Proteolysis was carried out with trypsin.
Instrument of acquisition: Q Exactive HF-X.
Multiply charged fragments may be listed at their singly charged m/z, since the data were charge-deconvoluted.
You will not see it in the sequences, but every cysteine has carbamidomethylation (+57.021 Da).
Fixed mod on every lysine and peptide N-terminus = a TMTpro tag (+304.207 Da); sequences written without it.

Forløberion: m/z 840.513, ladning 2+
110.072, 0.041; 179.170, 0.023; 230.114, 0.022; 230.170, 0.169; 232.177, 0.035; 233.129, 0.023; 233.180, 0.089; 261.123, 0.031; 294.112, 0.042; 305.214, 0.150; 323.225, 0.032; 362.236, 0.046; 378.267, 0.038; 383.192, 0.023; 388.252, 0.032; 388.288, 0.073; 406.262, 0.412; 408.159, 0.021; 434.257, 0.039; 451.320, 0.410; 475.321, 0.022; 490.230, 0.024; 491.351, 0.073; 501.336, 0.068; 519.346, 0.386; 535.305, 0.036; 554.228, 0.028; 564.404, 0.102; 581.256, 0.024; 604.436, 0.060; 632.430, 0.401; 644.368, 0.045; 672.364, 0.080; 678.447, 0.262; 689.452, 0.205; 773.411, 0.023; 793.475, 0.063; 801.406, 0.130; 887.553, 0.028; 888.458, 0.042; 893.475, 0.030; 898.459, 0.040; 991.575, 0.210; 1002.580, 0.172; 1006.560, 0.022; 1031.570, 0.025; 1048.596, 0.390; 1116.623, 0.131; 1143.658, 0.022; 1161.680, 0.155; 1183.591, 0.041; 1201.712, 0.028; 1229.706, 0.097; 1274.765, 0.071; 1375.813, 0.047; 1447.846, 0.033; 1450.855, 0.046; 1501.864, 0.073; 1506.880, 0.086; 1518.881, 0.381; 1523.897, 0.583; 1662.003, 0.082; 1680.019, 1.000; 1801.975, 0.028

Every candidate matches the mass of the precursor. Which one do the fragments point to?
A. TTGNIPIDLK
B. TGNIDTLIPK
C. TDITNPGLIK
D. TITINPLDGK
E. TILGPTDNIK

E; TILGPTDNIK. For the b and y ions, the match counts are 6 for A, 4 for B, 6 for C, 6 for D and 16 for E.

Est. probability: 0.99
Annotated peaks: 451.32: y1, 564.40: y2, 678.45: y3, 793.48: y4, 991.58: y6, 1048.60: y7, 1161.68: y8, 1274.77: y9, 406.26: b1, 519.35: b2, 632.43: b3, 689.45: b4, 887.55: b6, 1002.58: b7, 1116.62: b8, 1229.71: b9, 1031.57: y7-NH3, 501.34: b2-H2O, 378.27: a1, 491.35: a2, 604.44: a3, 1201.71: a9, 1680.02: precursor, 305.21: cleaved tag